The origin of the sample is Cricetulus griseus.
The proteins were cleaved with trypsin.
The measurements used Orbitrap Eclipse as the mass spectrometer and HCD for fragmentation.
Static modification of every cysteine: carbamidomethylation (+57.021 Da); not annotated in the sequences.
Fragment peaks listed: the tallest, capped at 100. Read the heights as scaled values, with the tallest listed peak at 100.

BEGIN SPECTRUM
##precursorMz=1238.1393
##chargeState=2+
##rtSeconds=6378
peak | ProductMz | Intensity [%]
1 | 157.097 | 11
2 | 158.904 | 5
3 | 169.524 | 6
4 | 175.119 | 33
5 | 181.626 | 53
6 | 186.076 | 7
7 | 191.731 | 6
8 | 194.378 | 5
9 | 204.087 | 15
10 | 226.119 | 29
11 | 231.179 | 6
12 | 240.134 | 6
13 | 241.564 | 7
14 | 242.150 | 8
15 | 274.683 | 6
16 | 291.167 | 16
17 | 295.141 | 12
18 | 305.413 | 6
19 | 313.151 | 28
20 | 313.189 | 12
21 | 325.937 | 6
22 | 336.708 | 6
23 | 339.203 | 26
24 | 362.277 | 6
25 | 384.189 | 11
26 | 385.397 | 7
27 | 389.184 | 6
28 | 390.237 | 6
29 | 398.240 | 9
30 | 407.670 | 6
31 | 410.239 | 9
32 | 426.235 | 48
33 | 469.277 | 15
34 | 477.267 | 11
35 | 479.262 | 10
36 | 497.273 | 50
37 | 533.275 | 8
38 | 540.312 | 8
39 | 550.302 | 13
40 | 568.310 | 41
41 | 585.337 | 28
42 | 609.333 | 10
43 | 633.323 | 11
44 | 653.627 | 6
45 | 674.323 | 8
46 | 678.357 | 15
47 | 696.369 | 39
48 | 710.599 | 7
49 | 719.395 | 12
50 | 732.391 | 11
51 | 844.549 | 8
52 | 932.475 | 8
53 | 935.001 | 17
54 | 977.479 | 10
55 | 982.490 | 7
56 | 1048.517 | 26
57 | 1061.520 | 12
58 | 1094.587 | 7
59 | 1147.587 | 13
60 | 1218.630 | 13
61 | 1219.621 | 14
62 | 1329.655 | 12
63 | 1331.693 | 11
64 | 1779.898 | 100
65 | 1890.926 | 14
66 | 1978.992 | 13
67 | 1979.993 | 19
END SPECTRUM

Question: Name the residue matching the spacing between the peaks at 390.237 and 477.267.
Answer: Difference 87.030, in line with serine (S) (residue mass 87.032).

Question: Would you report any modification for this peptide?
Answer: Nope.

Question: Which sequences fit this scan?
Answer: SPQLAAQPSTYLAVAEELESVSGK 99%

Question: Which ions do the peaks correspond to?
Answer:
291.167  y3
390.237  y4
477.267  y5
719.395  y7
977.479  y9
1048.517  y10
1147.587  y11
1218.630  y12
1779.898  y17
1978.992  y19
313.151  b3
426.235  b4
497.273  b5
568.310  b6
696.369  b7
1890.926  y18-NH3
295.141  b3-H2O
479.262  b5-H2O
550.302  b6-H2O
678.357  b7-H2O
157.097  a2
398.240  a4
469.277  a5
540.312  a6
226.119  int. PQ
242.150  int. QL
313.189  int. QLA
339.203  int. PQL
384.189  int. AQPS
410.239  int. PQLA
609.333  int. PQLAAQ
633.323  int. PSTYLA
1979.993  y19 iso1

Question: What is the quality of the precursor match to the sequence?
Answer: Error +4.0 ppm vs. calculated m/z 1238.1343.

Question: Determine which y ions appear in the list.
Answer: y3, y4, y5, y7, y9, y10, y11, y12, y17 and y19.

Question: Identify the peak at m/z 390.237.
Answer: The peak at m/z 390.237 comes from y4, that is, the last 4 residues (VSGK), charge 1+.